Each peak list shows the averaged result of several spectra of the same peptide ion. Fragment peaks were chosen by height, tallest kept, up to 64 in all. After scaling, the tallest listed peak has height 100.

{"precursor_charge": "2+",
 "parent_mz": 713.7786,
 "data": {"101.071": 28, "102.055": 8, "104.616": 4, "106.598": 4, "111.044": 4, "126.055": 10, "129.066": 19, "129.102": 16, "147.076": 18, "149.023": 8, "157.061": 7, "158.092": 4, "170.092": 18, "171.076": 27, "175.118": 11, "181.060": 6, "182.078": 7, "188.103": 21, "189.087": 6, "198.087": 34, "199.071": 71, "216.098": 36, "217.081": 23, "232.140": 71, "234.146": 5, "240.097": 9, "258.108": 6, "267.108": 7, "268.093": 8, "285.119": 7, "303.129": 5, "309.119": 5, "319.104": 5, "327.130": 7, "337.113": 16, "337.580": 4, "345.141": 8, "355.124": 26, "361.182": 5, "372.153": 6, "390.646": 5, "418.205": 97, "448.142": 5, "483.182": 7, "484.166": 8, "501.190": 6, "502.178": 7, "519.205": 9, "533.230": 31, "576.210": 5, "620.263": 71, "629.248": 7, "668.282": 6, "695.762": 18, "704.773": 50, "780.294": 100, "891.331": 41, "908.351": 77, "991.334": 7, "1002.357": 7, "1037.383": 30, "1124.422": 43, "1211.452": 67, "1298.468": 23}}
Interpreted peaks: 101.071 is a1+, 102.055 is Imm-E, 158.092 is y1-NH3+, 175.118 is y1+, 188.103 is a2+, 189.087 is internal-SE-CO, 198.087 is b2-H2O+, 199.071 is b2-NH3+, 216.098 is b2+, 217.081 is internal-SE, 232.140 is y2+, 240.097 is internal-EQ-H2O, 258.108 is internal-EQ, 285.119 is b3-H2O+, 303.129 is b3+, 327.130 is internal-SEQ-H2O, 345.141 is internal-SEQ, 361.182 is y3+, 372.153 is b4-H2O+, 390.646 is y7++, 418.205 is y4+, 501.190 is b5-H2O+, 502.178 is b5-NH3+, 519.205 is b5+, 533.230 is y5+, 620.263 is y6+, 629.248 is b6-H2O+, 704.773 is parent-H2O++, 780.294 is y7+, 891.331 is y8-NH3+, 908.351 is y8+, 991.334 is b9-H2O+, 1037.383 is y9+, 1124.422 is y10+, 1211.452 is y11+
ID: QSSSEQC(+57.02)SDGEGR
P(correct): 99%
Monoisotopic mass: 1425.5426 Da
Bonds covered: 11 of 12
Residues whose order the peaks leave open: Q1-S2

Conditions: The analysed material came from Mus musculus. How were the ions fragmented? By HCD.